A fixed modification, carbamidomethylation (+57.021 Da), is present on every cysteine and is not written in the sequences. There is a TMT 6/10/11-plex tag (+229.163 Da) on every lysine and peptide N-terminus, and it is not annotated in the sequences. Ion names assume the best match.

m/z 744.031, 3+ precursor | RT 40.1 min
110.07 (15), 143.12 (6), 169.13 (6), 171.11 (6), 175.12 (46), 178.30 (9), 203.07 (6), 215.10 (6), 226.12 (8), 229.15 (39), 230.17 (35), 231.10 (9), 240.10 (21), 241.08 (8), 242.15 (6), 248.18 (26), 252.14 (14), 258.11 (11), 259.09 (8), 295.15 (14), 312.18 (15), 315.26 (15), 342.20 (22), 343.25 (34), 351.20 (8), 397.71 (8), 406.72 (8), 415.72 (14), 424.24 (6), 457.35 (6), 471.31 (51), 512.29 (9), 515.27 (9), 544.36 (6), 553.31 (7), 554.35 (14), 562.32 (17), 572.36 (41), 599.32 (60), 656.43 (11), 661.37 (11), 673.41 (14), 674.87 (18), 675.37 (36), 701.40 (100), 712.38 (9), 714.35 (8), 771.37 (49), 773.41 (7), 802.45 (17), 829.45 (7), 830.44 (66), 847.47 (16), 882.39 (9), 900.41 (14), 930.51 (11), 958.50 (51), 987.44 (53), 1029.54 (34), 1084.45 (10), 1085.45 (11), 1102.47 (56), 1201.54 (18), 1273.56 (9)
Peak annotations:
110.07 imm H
143.12 internal AV-CO
171.11 internal AV
175.12 y1
203.07 internal DS
215.10 internal VD
230.17 whole tag
231.10 internal TE
240.10 internal EQ-H2O
241.08 internal EE-H2O
258.11 internal EQ
259.09 internal EE
295.15 y2-NH3
312.18 y2
315.26 a1
343.25 b1
471.31 b2
512.29 y4
544.36 a3
554.35 b3-H2O
572.36 b3
599.32 y5
673.41 a4
701.40 b4
714.35 y6
771.37 y7
802.45 a5
830.44 b5
900.41 y8
930.51 a6
958.50 b6
987.44 y9
1029.54 b7
1084.45 y10-H2O
1085.45 y10-NH3
1102.47 y10
1201.54 y11
Ranking:
* LQTEEQAVDSEGDSSLHR (confidence 0.99)
PTMs: only the fixed ones | Formula: C88[13C]4H149N26[15N]O37 | Explained intensity: 73% | Bonds covered: 16 of 17 | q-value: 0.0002 | Source protein: Endosomal/lysosomal proton channel TMEM175 (Tmem175, Q9CXY1) | Position in protein: 4-21 | Neutral mass: 2229.071 Da | Order not shown by the fragments: S15-L16

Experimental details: The study covers Homo sapiens and Mus musculus. Experimental condition: method: TMT isobaric labelling, high pH reversed-phase fractionation, nanoLC-MS/MS DDA; fraction: fraction 3. Enzyme: trypsin. The peptide ions were fragmented by HCD.